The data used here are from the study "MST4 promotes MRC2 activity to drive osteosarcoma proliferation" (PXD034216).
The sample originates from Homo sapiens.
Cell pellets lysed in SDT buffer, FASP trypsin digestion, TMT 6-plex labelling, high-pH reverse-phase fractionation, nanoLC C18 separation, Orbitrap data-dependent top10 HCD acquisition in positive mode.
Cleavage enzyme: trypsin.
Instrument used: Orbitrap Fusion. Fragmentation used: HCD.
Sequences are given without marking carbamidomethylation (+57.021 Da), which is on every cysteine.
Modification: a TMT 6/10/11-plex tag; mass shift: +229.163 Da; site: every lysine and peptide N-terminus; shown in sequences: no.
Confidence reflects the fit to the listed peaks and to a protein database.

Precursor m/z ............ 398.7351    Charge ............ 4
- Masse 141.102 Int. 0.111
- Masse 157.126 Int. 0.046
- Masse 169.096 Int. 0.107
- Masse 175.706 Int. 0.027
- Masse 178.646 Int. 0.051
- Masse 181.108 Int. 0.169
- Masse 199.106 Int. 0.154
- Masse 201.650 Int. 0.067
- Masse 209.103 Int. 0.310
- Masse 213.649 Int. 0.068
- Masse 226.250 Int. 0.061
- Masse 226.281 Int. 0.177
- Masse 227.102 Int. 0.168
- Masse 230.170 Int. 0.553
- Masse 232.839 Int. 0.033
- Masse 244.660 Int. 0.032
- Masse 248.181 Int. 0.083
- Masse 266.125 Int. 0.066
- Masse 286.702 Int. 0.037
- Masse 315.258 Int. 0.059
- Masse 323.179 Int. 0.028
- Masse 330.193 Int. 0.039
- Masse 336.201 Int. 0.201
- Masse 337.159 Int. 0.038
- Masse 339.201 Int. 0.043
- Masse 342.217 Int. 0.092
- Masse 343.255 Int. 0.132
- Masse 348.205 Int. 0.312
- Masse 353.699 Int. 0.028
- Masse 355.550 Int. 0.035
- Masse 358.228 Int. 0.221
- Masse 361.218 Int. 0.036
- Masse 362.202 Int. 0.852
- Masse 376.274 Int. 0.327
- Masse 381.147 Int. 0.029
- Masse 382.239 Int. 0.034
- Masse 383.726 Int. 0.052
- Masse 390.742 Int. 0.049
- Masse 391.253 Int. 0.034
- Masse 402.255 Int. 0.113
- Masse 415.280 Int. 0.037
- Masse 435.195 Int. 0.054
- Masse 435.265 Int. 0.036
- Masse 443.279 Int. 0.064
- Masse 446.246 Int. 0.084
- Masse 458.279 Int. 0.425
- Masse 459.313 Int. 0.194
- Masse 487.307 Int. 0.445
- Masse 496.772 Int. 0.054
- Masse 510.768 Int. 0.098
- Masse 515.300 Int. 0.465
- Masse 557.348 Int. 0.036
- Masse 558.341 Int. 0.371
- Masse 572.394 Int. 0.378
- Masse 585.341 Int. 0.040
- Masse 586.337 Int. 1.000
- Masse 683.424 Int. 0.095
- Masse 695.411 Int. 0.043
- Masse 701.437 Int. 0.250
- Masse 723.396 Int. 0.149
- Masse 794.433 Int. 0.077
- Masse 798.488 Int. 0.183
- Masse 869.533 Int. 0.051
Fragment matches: {"586.337": "b4+", "362.202": "b5++", "230.170": "tag ion", "515.300": "b3+", "487.307": "a3+", "458.279": "b2+", "572.394": "y3+", "558.341": "a4+", "376.274": "y1+", "209.103": "int AH", "701.437": "y4+", "336.201": "y7+++", "459.313": "y2+", "798.488": "y5+", "181.108": "int AH-CO", "227.102": "int PE", "199.106": "int PE-CO", "723.396": "b5+", "343.255": "b1+", "141.102": "int AP-CO", "169.096": "int AP", "510.768": "b8++", "683.424": "y4-H2O+", "342.217": "y4-H2O++", "446.246": "b7++", "794.433": "b6+", "266.125": "int GAH", "315.258": "a1+", "435.195": "int HAPE", "869.533": "y6+", "390.742": "y5-H2O++", "337.159": "int GAHA", "286.702": "y3++", "435.265": "y6++", "381.147": "int DGAH"}
Assignment: LDGAHAPELT[Dehydrated]K
Probability: 90%
Runners-up: none
PTMs: dehydration on T10 | Formula: C66[13C]8H120N16[15N]2O20 | Mass error: -1.4 ppm | Cleavages seen: 10 of 10 | Source protein: Glutaredoxin-3 (GLRX3, O76003) | Protein positions: 100-110 | Neutral mass: 1590.911 Da | Order taken from the database: none